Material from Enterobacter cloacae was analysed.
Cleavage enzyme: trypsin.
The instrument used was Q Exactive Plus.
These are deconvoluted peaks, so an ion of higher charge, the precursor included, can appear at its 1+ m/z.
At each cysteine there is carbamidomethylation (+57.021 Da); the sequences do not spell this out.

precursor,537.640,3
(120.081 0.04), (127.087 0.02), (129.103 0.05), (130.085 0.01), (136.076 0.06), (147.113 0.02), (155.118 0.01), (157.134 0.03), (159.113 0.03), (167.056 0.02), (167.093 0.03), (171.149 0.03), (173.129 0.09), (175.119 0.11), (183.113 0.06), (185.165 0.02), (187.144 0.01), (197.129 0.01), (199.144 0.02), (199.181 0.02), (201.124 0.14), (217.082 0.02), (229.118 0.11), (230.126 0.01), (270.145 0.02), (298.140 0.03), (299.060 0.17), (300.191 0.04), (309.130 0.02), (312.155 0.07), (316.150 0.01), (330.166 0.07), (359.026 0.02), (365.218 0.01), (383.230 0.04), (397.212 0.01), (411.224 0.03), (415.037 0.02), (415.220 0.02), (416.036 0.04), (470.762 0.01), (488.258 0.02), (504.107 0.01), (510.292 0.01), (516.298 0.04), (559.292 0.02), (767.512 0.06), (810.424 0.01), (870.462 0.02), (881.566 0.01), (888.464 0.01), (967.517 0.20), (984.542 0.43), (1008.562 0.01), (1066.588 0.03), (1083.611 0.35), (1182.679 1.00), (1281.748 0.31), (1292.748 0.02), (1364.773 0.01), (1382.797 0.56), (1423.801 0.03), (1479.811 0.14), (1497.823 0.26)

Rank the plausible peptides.
LDTVVVPTNRPMIR
Confidence in the match: very high, 99%

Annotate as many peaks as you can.
VV-CO internal 171.149
y1 175.119
VP internal 197.129
VV internal 199.144
a2 201.124
DT internal 217.082
b2 229.118
DTV-H2O internal 298.140
TVV internal 300.191
b3-H2O 312.155
DTV internal 316.150
b3 330.166
b4-H2O 411.224
DTVV internal 415.220
b5-H2O 510.292
y4 516.298
y7-NH3 870.462
y8-NH3 967.517
y8 984.542
y9-NH3 1066.588
y9 1083.611
y10 1182.679
y11 1281.748
y12 1382.797
y13-H2O 1479.811
y13 1497.823